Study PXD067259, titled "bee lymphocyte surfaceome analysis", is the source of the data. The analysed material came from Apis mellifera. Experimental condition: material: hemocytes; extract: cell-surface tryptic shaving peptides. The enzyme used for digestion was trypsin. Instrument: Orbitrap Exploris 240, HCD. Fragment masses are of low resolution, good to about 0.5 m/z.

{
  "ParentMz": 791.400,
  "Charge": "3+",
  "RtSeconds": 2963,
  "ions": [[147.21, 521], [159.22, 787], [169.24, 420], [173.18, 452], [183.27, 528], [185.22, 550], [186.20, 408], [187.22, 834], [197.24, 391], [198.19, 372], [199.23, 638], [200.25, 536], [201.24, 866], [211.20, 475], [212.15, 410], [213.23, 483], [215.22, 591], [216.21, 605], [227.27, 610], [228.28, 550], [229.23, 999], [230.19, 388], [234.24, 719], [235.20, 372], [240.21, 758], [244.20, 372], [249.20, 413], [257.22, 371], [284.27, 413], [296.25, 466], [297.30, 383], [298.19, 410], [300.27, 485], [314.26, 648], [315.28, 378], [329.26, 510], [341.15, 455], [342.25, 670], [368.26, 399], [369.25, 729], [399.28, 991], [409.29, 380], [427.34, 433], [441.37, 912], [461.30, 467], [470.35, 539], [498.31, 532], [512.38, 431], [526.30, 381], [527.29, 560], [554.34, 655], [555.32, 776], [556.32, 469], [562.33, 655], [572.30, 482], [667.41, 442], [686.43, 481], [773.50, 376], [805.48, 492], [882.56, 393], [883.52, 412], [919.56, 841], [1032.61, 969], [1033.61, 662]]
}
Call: QQEWINTVNNILNNETNLSK (90%)
Modifications: none
Calculated mass: 2371.1768 Da
Cleavages seen: 9 of 19
Protein match: Cell growth-regulating nucleolar protein (551406, A0A7M7RBZ3)
Protein's organism: Apis mellifera
Order not shown by the fragments: E3-W4, I5-I11, N14-E15, N17-L18
Peak annotations:
mz,ion
147.21,y_1
234.24,y_2
461.30,y_4
562.33,y_5
805.48,y_7
919.56,y_8
1032.61,y_9
257.22,b_2
572.30,b_4
229.23,a_2
159.22,Imm-W
1033.61,y_9 M+1